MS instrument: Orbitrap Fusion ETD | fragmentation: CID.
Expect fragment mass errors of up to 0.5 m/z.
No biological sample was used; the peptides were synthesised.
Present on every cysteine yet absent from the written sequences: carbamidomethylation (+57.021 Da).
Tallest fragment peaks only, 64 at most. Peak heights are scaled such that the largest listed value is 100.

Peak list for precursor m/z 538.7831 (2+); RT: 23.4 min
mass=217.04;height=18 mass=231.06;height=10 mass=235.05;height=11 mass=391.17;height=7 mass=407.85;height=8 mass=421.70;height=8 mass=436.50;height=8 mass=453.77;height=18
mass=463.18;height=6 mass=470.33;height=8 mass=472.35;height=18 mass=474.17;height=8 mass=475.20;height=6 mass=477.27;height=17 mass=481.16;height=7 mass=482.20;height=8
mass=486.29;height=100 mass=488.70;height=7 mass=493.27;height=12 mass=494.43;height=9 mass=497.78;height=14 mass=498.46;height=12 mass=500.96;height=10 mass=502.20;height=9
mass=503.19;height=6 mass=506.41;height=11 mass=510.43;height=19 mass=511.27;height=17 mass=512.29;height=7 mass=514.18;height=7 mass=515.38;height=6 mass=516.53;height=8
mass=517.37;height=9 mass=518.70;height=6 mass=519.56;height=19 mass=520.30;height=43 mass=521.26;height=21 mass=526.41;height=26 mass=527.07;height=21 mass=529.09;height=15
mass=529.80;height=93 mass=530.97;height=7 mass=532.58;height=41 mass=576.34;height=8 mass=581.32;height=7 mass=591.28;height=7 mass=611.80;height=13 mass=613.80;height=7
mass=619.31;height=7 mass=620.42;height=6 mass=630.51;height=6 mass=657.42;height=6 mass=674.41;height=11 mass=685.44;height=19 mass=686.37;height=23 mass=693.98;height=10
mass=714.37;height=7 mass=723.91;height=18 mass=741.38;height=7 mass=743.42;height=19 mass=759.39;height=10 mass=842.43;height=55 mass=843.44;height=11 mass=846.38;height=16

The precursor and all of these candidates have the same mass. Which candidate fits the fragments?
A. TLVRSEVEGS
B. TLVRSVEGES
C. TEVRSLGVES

Option C, TEVRSLGVES.

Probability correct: 99%
Interpreted peaks: y2-H2O (217.04) | b2 (231.06) | y2 (235.05) | y4 (391.17) | b4 (486.29) | precursor-H2O^2+ (529.80) | y6 (591.28) | b6 (686.37) | b7 (743.42) | b8 (842.43) | b8 iso1 (843.44) | y8 (846.38)